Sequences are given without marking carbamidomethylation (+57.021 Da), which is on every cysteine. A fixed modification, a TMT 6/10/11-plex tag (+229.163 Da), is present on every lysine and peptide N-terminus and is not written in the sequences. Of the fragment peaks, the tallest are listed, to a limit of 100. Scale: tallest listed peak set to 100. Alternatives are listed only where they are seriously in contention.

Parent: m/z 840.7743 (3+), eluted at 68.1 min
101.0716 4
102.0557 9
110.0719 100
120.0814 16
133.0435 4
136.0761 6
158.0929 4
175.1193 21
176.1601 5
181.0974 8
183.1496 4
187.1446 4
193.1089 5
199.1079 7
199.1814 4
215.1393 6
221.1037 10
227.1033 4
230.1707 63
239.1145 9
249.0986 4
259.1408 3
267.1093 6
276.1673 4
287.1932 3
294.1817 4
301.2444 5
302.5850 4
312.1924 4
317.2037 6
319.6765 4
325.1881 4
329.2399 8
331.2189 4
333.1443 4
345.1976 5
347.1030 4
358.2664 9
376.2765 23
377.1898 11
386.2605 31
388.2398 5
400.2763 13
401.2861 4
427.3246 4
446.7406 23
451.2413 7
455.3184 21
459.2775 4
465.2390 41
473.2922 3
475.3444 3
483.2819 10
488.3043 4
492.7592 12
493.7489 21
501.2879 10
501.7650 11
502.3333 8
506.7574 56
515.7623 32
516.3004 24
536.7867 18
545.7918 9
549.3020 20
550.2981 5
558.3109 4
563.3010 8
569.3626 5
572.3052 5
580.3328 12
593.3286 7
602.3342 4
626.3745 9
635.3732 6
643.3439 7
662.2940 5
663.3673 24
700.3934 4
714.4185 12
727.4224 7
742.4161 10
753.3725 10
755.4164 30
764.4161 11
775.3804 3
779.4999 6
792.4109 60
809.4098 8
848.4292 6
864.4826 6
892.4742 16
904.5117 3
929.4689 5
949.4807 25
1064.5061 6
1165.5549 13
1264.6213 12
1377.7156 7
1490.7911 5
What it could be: {"SAQFEHTLLVTDTGCEILTR": 0.99}
Modifications: only the fixed ones | Formula: C106[13C]4H179N28[15N]O36S | Monoisotopic mass: 2519.2893 Da | Mass error: +4.7 ppm | Intensity explained: 55% | Backbone bonds with an ion: 16 of 19 | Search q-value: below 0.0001 | Neutral mass: 2519.301 Da
Peak labels: Q immonium at 101.0716 | E immonium at 102.0557 | H immonium at 110.0719 | F immonium at 120.0814 | C(cam) immonium at 133.0435 | y1-NH3 at 158.0929 | y1 at 175.1193 | TL-CO internal at 187.1446 | TL internal at 215.1393 | HT-H2O internal at 221.1037 | tag ion at 230.1707 | HT internal at 239.1145 | EH-H2O internal at 249.0986 | y2-NH3 at 259.1408 | EH internal at 267.1093 | y2 at 276.1673 | b1 at 317.2037 | GCE internal at 347.1030 | b2 at 388.2398 | b6^2+ at 465.2390 | a3 at 488.3043 | y4 at 502.3333 | b7-H2O^2+ at 506.7574 | b7^2+ at 515.7623 | b3 at 516.3004 | b8-H2O^2+ at 563.3010 | b8^2+ at 572.3052 | a4 at 635.3732 | b4 at 663.3673 | a5 at 764.4161 | b5-NH3 at 775.3804 | b5 at 792.4109 | y7 at 848.4292 | b6 at 929.4689 | y8 at 949.4807 | y9 at 1064.5061 | y10 at 1165.5549 | y11 at 1264.6213 | y12 at 1377.7156 | y13 at 1490.7911

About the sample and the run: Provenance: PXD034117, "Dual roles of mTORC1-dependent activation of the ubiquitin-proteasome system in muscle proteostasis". Origin (species): Mus musculus. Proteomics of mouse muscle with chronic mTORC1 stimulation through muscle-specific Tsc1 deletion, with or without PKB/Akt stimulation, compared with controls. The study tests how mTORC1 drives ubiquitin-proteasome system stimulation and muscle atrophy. The peptides come from proteins digested with trypsin. Instrument used: Q Exactive HF.